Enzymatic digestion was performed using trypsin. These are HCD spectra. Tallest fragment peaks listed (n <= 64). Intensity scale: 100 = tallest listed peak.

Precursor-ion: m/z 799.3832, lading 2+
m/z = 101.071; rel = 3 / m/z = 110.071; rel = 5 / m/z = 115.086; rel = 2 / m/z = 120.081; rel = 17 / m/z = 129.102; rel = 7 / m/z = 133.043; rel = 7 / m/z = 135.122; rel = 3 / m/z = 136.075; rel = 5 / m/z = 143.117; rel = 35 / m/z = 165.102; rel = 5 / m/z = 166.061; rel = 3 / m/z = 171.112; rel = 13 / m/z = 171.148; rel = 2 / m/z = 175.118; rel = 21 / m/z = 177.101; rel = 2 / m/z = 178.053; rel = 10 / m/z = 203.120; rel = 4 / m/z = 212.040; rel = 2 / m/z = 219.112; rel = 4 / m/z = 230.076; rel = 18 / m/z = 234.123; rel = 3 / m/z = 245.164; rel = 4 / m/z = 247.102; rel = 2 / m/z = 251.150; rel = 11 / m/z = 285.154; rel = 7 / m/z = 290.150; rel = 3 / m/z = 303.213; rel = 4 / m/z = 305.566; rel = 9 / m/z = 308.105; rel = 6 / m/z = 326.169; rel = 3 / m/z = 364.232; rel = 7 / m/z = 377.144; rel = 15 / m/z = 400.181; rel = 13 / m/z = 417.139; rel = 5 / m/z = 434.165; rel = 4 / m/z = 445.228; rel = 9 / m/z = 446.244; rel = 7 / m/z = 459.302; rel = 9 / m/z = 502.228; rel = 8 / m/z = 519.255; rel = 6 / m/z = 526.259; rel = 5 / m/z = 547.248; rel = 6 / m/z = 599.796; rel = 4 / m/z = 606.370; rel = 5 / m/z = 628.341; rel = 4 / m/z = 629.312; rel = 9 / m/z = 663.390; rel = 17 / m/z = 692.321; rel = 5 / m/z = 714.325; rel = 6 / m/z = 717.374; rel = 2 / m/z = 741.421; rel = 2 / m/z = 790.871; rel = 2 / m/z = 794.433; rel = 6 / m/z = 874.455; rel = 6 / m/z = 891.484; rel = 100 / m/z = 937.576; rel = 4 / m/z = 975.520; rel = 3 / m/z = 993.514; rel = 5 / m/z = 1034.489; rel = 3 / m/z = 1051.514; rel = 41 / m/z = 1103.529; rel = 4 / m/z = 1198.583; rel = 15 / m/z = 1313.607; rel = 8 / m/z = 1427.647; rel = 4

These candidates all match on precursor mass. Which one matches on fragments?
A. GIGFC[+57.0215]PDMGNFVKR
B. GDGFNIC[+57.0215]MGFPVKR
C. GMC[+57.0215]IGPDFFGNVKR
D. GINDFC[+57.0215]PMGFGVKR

Answer: D

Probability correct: 0.99
Fragment matches: 120.081 F immonium; 133.043 C(cam) immonium; 143.117 a2; 171.112 b2; 175.118 y1; 230.076 ND internal; 285.154 b3; 303.213 y2; 308.105 FC[+57.0215] internal; 377.144 NDF internal; 400.181 b4; 446.244 y8^2+; 459.302 y4; 519.255 a5; 526.259 y9^2+; 547.248 b5; 599.796 y10^2+; 606.370 y5; 663.390 y6; 714.325 y12^2+; 790.871 p-17^2+; 794.433 y7; 874.455 y8-17; 891.484 y8; 1034.489 y9-17; 1051.514 y9; 1198.583 y10; 1313.607 y11; 1427.647 y12